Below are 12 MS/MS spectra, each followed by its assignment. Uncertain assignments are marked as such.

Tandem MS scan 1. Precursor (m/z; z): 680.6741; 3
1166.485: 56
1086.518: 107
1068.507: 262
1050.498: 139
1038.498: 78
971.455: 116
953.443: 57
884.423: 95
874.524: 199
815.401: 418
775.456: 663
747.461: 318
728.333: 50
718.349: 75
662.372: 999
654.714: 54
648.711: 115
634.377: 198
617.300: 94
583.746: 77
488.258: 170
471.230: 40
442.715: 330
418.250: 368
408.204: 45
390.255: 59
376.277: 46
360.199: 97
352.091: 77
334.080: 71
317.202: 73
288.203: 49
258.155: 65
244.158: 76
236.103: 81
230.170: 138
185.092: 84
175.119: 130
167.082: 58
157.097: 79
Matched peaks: 175.119 y1 | 360.199 y3 | 488.258 y4 | 617.300 y5 | 718.349 y6 | 815.401 y7 | 408.204 y7++ | 1166.485 y10 | 583.746 y10++ | 317.202 b1 | 418.250 b2 | 662.372 b4 | 775.456 b5 | 874.524 b6 | 471.230 y4-NH3 | 884.423 y8-H3PO4 | 442.715 y8-H3PO4++ | 971.455 y9-H3PO4 | 1068.507 y10-H3PO4 | 390.255 a2 | 634.377 a4 | 747.461 a5 | 157.097 internal-PS-CO | 167.082 internal-PS-H2O | 185.092 internal-PS | 334.080 internal-PSS(ph)-H2O | 352.091 internal-PSS(ph) | 230.170 whole tag
Candidate peptides:
1. (tmt)-STPFIVPSS(ph)PTEQGQR - 0.98
Molecular formula: C83[13C]4H140N22[15N]O31P
Explained intensity: 85%
Backbone bonds with an ion: 11 of 15

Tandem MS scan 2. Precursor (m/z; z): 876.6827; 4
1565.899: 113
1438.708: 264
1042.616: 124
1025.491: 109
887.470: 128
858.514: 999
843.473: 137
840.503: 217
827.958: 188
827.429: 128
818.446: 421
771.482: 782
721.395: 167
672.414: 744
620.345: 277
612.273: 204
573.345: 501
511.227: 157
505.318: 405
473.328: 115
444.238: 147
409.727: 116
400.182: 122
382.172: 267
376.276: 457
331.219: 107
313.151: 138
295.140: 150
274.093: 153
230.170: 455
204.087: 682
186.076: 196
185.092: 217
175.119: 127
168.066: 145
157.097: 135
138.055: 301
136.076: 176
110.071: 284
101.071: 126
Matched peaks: 376.276 y1 | 505.318 y2 | 620.345 y3 | 721.395 y4 | 818.446 y5 | 409.727 y5++ | 331.219 b1 | 573.345 b3 | 672.414 b4 | 771.482 b5 | 858.514 b6 | 887.470 y6-H3PO4 | 444.238 y6-H3PO4++ | 1438.708 y10-H3PO4 | 1025.491 y17-H3PO4++ | 840.503 b6-H2O | 157.097 internal-SP-CO | 185.092 internal-SP | 295.140 internal-PSQ-H2O | 313.151 internal-PSQ | 400.182 internal-SPSQ | 101.071 immonium Q | 110.071 immonium H | 136.076 immonium Y | 230.170 whole tag
Candidate peptides:
1. (tmt)-TLEVVSPSQSVTGSAGHTPYYQS(ph)PTDEK(tmt) - 0.99
Molecular formula: C144[13C]8H238N35[15N]2O55P
Explained intensity: 72%
Backbone bonds with an ion: 10 of 27

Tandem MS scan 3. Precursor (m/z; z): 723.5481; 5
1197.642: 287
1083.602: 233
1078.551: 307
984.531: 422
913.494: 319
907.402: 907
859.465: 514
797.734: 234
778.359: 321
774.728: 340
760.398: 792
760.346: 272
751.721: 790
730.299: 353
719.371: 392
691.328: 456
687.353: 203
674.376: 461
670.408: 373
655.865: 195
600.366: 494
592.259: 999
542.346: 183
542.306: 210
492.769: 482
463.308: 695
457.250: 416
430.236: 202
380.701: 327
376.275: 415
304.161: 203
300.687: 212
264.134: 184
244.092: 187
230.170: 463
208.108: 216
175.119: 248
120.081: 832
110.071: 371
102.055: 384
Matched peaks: 175.119 y1 | 304.161 y2 | 674.376 y9++ | 1078.551 y16++ | 719.371 y16+++ | 751.721 y17+++ | 592.259 b3 | 691.328 b4 | 778.359 b5 | 907.402 b6 | 760.346 b5-H2O | 542.346 internal-SK(tmt)P | 102.055 immonium E | 110.071 immonium H | 230.170 whole tag
Candidate peptides:
1. (tmt)-C(cam)SDVSELSSS(ph)PPGPYHQEPYISK(tmt)PEER - 0.50
2. (tmt)-C(cam)SDVSELS(ph)SSPPGPYHQEPYISK(tmt)PEER - 0.20
3. (tmt)-C(cam)SDVSELSS(ph)SPPGPYHQEPYISK(tmt)PEER - 0.15
4. anything else - 0.15

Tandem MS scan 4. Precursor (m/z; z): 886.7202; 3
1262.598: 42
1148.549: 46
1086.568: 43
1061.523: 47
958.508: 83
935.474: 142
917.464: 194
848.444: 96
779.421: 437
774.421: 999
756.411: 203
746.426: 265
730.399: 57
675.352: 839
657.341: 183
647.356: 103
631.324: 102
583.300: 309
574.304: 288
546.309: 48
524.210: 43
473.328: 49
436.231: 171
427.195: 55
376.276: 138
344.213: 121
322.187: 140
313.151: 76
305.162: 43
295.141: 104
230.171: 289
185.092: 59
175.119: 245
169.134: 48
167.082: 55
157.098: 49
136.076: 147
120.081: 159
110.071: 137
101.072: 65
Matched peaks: 175.119 y1 | 322.187 y2 | 436.231 y3 | 583.300 y4 | 779.421 y6 | 344.213 b1 | 574.304 b3 | 675.352 b4 | 774.421 b5 | 958.508 b7 | 1086.568 b8 | 305.162 y2-NH3 | 848.444 y7-H3PO4 | 935.474 y8-H3PO4 | 657.341 b4-H2O | 756.411 b5-H2O | 546.309 a3 | 647.356 a4 | 746.426 a5 | 157.098 internal-PS-CO | 167.082 internal-PS-H2O | 185.092 internal-PS | 295.141 internal-PSQ-H2O | 313.151 internal-PSQ | 427.195 internal-PSQN | 101.072 immonium Q | 120.081 immonium F | 230.171 whole tag
Candidate peptides:
1. (tmt)-NTETVPSQNNSGS(ph)SS(ph)PVFNFR - 0.55
2. (tmt)-NTETVPSQNNS(ph)GSSS(ph)PVFNFR - 0.35

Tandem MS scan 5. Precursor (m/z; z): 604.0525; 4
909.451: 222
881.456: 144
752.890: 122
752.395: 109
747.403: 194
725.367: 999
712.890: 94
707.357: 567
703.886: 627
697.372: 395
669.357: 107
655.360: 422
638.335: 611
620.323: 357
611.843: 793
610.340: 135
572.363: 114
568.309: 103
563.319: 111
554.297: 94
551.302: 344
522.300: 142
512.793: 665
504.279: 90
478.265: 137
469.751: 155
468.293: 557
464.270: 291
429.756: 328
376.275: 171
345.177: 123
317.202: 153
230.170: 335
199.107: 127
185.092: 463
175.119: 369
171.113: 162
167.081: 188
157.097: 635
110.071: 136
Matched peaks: 175.119 y1 | 468.293 y4 | 429.756 y7++ | 317.202 b1 | 464.270 b2 | 551.302 b3 | 638.335 b4 | 725.367 b5 | 909.451 b7 | 512.793 y9-H3PO4++ | 563.319 y10-H3PO4++ | 611.843 y11-H3PO4++ | 655.360 y12-H3PO4++ | 703.886 y13-H3PO4++ | 747.403 y14-H3PO4++ | 620.323 b4-H2O | 707.357 b5-H2O | 610.340 a4 | 697.372 a5 | 881.456 a7 | 157.097 internal-SP-CO | 167.081 internal-SP-H2O | 171.113 internal-PT-CO | 185.092 internal-SP | 199.107 internal-PT | 110.071 immonium H | 230.170 whole tag
Candidate peptides:
1. (tmt)-SFSSSPSPSPTPS(ph)PHRPPVR - 0.95
Molecular formula: C100[13C]4H163N29[15N]O34P
Explained intensity: 87%
Backbone bonds with an ion: 9 of 19

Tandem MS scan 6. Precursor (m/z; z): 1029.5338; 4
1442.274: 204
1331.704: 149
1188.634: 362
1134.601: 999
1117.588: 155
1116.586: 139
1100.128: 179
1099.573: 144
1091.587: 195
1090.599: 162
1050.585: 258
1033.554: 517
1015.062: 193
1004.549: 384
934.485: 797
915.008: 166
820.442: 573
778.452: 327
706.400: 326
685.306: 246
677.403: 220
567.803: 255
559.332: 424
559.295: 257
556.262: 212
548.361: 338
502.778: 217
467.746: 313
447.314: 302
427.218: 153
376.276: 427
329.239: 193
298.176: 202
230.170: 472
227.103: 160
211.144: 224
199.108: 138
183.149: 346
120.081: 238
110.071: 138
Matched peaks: 376.276 y1 | 447.314 y2 | 548.361 y3 | 677.403 y4 | 778.452 y5 | 1004.549 y7 | 502.778 y7++ | 1091.587 y8 | 1188.634 y9 | 1099.573 y16++ | 329.239 b1 | 559.332 b3 | 706.400 b4 | 820.442 b5 | 934.485 b6 | 1033.554 b7 | 1134.601 b8 | 915.008 y13-H3PO4++ | 1015.062 y15-H3PO4++ | 1050.585 y16-H3PO4++ | 1100.128 y17-H3PO4++ | 1442.274 y23-H3PO4++ | 1116.586 b8-H2O | 183.149 internal-PL-CO | 199.108 internal-TP | 211.144 internal-PL | 227.103 internal-PE | 298.176 internal-VTP | 427.218 internal-PLSE | 556.262 internal-PLSEE | 685.306 internal-PLSEEE | 120.081 immonium F | 230.170 whole tag | 1117.588 b8-H2O iso1
Candidate peptides:
1. (tmt)-VTEFNNVTPLSEEEVASIK(tmt)DVS(ph)PSPETETAK(tmt) - 0.95
Molecular formula: C168[13C]12H292N38[15N]3O65P
Explained intensity: 89%
Backbone bonds with an ion: 16 of 30

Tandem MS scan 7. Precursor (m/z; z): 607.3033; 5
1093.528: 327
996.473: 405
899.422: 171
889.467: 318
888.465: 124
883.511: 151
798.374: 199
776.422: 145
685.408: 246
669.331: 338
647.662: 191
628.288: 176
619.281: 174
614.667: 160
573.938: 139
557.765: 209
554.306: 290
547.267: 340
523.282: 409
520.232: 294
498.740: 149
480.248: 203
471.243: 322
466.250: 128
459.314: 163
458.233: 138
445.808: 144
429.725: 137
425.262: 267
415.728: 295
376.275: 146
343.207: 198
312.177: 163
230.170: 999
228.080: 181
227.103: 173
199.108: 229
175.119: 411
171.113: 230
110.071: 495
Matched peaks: 175.119 y1 | 312.177 y2 | 425.262 y3 | 554.306 y4 | 669.331 y5 | 798.374 y6 | 899.422 y7 | 996.473 y8 | 498.740 y8++ | 1093.528 y9 | 547.267 y9++ | 776.422 y11++ | 889.467 y13++ | 628.288 b9++ | 523.282 b3-H3PO4 | 429.725 b6-H3PO4++ | 480.248 b7-H3PO4++ | 520.232 b7-H2O++ | 619.281 b9-H2O++ | 171.113 internal-PT-CO | 199.108 internal-PT | 227.103 internal-PE | 459.314 internal-TK(tmt) | 685.408 internal-PETK(tmt) | 883.511 internal-PTPETK(tmt) | 110.071 immonium H | 230.170 whole tag
Candidate peptides:
1. (tmt)-SHS(ph)PTHTPTPETK(tmt)PPTEDELHR - 0.55
2. (tmt)-S(ph)HSPTHTPTPETK(tmt)PPTEDELHR - 0.40

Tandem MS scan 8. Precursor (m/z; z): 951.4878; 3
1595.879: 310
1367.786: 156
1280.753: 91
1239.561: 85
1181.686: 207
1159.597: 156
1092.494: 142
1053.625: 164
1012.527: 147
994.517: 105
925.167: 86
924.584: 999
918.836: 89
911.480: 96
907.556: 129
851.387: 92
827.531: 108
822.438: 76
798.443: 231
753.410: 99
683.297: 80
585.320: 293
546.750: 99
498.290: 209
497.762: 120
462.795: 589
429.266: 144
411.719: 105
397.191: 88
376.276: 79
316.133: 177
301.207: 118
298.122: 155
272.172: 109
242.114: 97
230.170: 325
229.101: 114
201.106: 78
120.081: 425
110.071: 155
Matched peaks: 272.172 y2 | 827.531 y5 | 924.584 y6 | 462.795 y6++ | 1053.625 y7 | 1181.686 y8 | 1280.753 y9 | 1367.786 y10 | 1595.879 y12 | 798.443 y12++ | 301.207 b1 | 429.266 b2 | 683.297 b4 | 851.387 b6 | 907.556 y6-NH3 | 498.290 b3-H3PO4 | 585.320 b4-H3PO4 | 753.410 b6-H3PO4 | 911.480 b8-H3PO4 | 1012.527 b9-H3PO4 | 1092.494 b9-H2O | 1159.597 b10-H3PO4 | 1239.561 b10-H2O | 918.836 prec-H3PO4+++ | 201.106 internal-PM-CO | 229.101 internal-PM | 298.122 internal-PMS-H2O | 316.133 internal-PMS | 120.081 immonium F | 230.170 whole tag
Candidate peptides:
1. (tmt)-AQS(ph)SPASATFPMSVQEPPTK(tmt)PR - 0.55
2. (tmt)-AQSS(ph)PASATFPMSVQEPPTK(tmt)PR - 0.45

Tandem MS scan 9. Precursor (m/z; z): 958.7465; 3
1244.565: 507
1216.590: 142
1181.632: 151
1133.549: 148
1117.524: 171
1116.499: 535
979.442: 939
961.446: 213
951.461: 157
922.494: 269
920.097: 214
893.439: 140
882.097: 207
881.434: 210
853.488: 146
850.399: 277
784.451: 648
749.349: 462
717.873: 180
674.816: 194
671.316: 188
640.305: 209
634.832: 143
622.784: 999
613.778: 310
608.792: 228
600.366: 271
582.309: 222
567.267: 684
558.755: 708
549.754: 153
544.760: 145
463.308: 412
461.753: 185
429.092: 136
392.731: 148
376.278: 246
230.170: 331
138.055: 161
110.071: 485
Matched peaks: 376.278 y1 | 463.308 y2 | 600.366 y3 | 784.451 y5 | 392.731 y5++ | 951.461 y6 | 640.305 y10++ | 749.349 b5 | 850.399 b6 | 979.442 b7 | 1116.499 b8 | 558.755 b8++ | 1244.565 b9 | 622.784 b9++ | 671.316 b10++ | 674.816 y11-H3PO4++ | 961.446 b7-H2O | 549.754 b8-H2O++ | 613.778 b9-H2O++ | 110.071 immonium H | 230.170 whole tag
Candidate peptides:
1. (tmt)-DSSTETEHQPSS(ph)PGSSS(ph)PSHSK(tmt) - 0.75
2. (tmt)-DSSTETEHQPS(ph)SPGSSS(ph)PSHSK(tmt) - 0.10

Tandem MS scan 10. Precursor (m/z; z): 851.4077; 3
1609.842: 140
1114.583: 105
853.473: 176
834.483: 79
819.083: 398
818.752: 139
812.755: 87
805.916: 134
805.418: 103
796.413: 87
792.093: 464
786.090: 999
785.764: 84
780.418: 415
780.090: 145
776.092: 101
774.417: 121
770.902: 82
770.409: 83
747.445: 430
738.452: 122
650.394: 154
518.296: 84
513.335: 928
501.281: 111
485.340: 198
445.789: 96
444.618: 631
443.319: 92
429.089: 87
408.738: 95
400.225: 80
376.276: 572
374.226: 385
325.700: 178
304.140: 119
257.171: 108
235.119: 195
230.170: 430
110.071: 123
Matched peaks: 376.276 y1 | 513.335 y2 | 257.171 y2++ | 650.394 y3 | 325.700 y3++ | 747.445 y4 | 374.226 y4++ | 485.340 b2 | 408.738 y5-H3PO4++ | 501.281 y7-H3PO4++ | 738.452 b5-H3PO4 | 853.473 b6-H3PO4 | 770.902 b13-H3PO4++ | 818.752 prec-H3PO4+++ | 235.119 internal-PH | 110.071 immonium H | 230.170 whole tag | 819.083 prec-H3PO4+++ iso1
Candidate peptides:
1. (tmt)-VRPSS(ph)DLSNSTGQS(ph)PHHK(tmt) - 0.55
2. (tmt)-VRPS(ph)SDLSNSTGQS(ph)PHHK(tmt) - 0.15
3. (tmt)-VRPSSDLS(ph)NSTGQS(ph)PHHK(tmt) - 0.05
4. anything else - 0.25

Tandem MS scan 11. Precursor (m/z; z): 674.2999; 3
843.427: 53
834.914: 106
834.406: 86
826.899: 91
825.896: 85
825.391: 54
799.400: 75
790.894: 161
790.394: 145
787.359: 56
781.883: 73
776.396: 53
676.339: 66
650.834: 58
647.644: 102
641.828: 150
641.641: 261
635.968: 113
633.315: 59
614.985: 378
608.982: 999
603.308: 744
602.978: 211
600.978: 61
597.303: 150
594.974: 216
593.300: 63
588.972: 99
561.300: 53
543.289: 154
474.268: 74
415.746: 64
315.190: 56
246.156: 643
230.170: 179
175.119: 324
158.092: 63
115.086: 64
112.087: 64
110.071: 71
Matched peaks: 175.119 y1 | 246.156 y2 | 474.268 y4 | 315.190 b3++ | 158.092 y1-NH3 | 543.289 y5-H3PO4 | 787.359 y7-H3PO4 | 641.828 b9-H3PO4++ | 641.641 prec-H3PO4+++ | 112.087 immonium R-NH3 | 230.170 whole tag
Candidate peptides:
1. (tmt)-GWRPSS(ph)REDS(ph)VEAR - 0.55
2. (tmt)-GWRPS(ph)SREDS(ph)VEAR - 0.40

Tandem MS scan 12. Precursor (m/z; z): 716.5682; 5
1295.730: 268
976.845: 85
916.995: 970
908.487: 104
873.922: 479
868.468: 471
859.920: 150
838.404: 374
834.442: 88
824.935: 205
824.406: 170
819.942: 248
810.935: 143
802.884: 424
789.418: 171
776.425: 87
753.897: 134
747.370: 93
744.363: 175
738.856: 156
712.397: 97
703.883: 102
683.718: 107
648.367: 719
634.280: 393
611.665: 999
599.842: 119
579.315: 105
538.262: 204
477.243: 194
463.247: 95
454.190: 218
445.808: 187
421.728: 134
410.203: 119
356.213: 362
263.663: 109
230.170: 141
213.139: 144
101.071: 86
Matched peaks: 744.363 y6 | 599.842 y8++ | 1295.730 y9 | 648.367 y9++ | 712.397 y10++ | 776.425 y11++ | 819.942 y12++ | 868.468 y13++ | 579.315 y13+++ | 916.995 y14++ | 611.665 y14+++ | 454.190 b2 | 738.856 b13++ | 802.884 b14++ | 838.404 b15++ | 873.922 b16++ | 703.883 y10-NH3++ | 810.935 y12-H2O++ | 908.487 y14-NH3++ | 356.213 b2-H3PO4 | 634.280 b4-H2O | 753.897 b14-H3PO4++ | 789.418 b15-H3PO4++ | 824.935 b16-H3PO4++ | 410.203 internal-PPSQ | 538.262 internal-PPSQQ | 101.071 immonium Q | 230.170 whole tag
Candidate peptides:
1. (tmt)-GS(ph)PTPSGTRPTAGQAAPPSQQPPK(tmt)PQEQSR - 0.90
Molecular formula: C143[13C]8H247N44[15N]2O52P
Explained intensity: 84%
Backbone bonds with an ion: 12 of 29

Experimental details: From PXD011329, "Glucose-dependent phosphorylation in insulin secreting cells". The sample is from Rattus norvegicus. The study asks how glucose stimulation changes protein phosphorylation and kinase activity over time in insulin-secreting rat beta-cells. INS-1E cells were exposed to high glucose (16.7 mM) or kept at low glucose (2.5 mM) for 5, 30 and 60 min. Samples were TMT10plex-multiplexed, so each run holds several conditions, and both phospho-enriched and non-enriched fractions were analysed. Proteins were proteolysed with trypsin. Source instrument: LTQ Orbitrap Elite.